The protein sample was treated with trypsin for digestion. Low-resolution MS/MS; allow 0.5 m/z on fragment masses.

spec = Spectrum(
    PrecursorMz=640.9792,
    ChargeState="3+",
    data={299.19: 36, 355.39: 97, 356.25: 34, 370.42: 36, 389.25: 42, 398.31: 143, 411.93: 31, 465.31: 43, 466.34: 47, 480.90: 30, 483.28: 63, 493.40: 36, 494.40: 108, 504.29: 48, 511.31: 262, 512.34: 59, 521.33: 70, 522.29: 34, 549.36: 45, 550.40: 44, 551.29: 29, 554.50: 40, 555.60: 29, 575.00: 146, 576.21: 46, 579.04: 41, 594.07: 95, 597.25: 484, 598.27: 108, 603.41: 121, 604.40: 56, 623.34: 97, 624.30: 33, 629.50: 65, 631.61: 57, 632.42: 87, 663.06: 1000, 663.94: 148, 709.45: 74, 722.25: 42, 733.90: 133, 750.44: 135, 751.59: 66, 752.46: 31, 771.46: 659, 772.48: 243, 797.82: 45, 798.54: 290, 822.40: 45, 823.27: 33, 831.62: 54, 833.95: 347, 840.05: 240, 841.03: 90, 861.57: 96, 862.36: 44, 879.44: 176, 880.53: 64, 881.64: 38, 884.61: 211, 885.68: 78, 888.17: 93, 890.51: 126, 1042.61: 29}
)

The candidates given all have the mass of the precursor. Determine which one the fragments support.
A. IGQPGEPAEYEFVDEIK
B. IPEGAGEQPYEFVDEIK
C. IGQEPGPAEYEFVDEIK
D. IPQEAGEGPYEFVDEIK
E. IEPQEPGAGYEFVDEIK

Choice E, IEPQEPGAGYEFVDEIK.

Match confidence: 99%
Peaks accounted for:
- 389.25: y3
- 504.29: y4
- 597.25: b5
- 598.27: b5 iso1
- 603.41: y5
- 604.40: y5 iso1
- 663.06: y12++
- 709.45: b13++
- 750.44: y6
- 751.59: y6 iso1
- 822.40: b8
- 840.05: y15++
- 879.44: y7 or b9
- 888.17: b16++